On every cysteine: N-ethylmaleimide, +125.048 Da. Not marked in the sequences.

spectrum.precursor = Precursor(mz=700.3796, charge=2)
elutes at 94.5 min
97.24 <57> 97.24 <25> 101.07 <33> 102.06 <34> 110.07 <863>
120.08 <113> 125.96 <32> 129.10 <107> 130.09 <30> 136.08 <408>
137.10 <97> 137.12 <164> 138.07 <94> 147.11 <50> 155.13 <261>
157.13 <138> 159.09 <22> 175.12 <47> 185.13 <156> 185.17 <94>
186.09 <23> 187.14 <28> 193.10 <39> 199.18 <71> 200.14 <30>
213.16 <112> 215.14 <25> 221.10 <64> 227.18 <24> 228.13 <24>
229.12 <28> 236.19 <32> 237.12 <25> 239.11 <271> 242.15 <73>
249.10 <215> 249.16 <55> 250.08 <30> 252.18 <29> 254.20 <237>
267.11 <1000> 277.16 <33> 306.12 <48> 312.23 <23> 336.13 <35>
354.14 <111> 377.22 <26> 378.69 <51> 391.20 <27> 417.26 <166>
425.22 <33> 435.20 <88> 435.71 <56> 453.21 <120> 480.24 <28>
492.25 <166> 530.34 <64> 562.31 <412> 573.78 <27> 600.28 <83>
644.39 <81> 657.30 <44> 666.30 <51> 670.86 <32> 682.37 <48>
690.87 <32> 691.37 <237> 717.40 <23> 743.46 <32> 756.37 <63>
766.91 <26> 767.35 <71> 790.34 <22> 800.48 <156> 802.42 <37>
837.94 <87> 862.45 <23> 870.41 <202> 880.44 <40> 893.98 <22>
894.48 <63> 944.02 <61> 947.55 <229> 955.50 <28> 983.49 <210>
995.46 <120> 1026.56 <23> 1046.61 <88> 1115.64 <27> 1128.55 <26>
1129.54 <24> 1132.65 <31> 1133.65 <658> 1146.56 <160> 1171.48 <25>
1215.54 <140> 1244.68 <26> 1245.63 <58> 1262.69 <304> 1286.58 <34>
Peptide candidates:
- HESVFGVNLYVK[Label:13C(6)15N(2)], 0.99
Modifications: a heavy SILAC label on K12
Molecular formula: C59[13C]6H98N14[15N]2O18
Theoretical neutral mass: 1398.7387 Da
Share of listed intensity explained: 71%
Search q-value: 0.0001
Protein's organism: Drosophila melanogaster
Neutral mass: 1398.745 Da
Peak labels:
  155.13 y(1)
  254.20 y(2)
  417.26 y(3)
  530.34 y(4)
  644.39 y(5)
  743.46 y(6)
  800.48 y(7)
  947.55 y(8)
  1046.61 y(9)
  1133.65 y(10)
  1262.69 y(11)
  267.11 b(2)
  354.14 b(3)
  453.21 b(4)
  600.28 b(5)
  657.30 b(6)
  756.37 b(7)
  378.69 b(7)²⁺
  870.41 b(8)
  435.71 b(8)²⁺
  983.49 b(9)
  492.25 b(9)²⁺
  1146.56 b(10)
  573.78 b(10)²⁺
  1245.63 b(11)
  137.12 y(1)-H2O
  236.19 y(2)-H2O
  1115.64 y(10)-H2O
  1244.68 y(11)-H2O
  249.10 b(2)-H2O
  336.13 b(3)-H2O
  435.20 b(4)-H2O
  1128.55 b(10)-H2O
  1129.54 b(10)-NH3
  239.11 a(2)
  425.22 a(4)
  955.50 a(9)
  691.37 parent-H2O²⁺
  200.14 int. NL-CO
  228.13 int. NL
  249.16 int. LY-CO
  277.16 int. LY
  391.20 int. NLY
  102.06 Imm-E
  110.07 Imm-H
  120.08 Imm-F
  136.08 Imm-Y

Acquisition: Sampled organism(s): Drosophila melanogaster. Digestion of the proteins employed trypsin. For these measurements the instrument was Q Exactive Plus and fragmentation was done by HCD.